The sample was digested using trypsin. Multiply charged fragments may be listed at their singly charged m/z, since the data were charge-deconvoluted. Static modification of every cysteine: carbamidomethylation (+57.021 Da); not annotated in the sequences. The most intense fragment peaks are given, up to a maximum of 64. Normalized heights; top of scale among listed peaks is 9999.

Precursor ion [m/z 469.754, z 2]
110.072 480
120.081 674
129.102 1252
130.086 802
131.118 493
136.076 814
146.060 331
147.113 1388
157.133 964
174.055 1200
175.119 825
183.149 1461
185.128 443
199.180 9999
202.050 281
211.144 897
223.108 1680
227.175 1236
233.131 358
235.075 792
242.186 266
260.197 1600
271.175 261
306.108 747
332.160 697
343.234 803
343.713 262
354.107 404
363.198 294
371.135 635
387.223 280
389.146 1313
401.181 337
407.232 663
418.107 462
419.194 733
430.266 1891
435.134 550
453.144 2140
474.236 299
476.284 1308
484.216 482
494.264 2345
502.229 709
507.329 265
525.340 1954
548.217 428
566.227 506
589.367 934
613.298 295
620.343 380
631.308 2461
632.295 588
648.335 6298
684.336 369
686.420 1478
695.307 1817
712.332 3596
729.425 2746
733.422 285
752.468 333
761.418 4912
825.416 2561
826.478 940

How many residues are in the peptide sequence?
It contains 7 residues.

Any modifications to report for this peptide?
Yes. Present: dioxidation on W3 and oxidation on M5.

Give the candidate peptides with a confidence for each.
IIW[Dioxidation]SM[Oxidation]IK (highly likely, 90%)

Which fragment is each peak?
  199.180 a2
  648.335 y5-CH4SO
  761.418 y6-CH4SO
  712.332 y5
  825.416 y6
  494.264 y4
  453.144 int(W[Dioxidation]SM[Oxidation])
  430.266 y4-CH4SO
  695.307 y5-NH3
  260.197 y2
  147.113 y1
  129.102 y1-H2O
  227.175 b2
  343.234 y3-CH4SO
  130.086 y1-NH3
  419.194 int(IW[Dioxidation]S)
  407.232 y3
  435.134 int(W[Dioxidation]SM[Oxidation]-H2O)
  566.227 int(IW[Dioxidation]SM[Oxidation])
  401.181 int(IW[Dioxidation]S-H2O)
  242.186 y2-H2O

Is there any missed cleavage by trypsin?
It has none.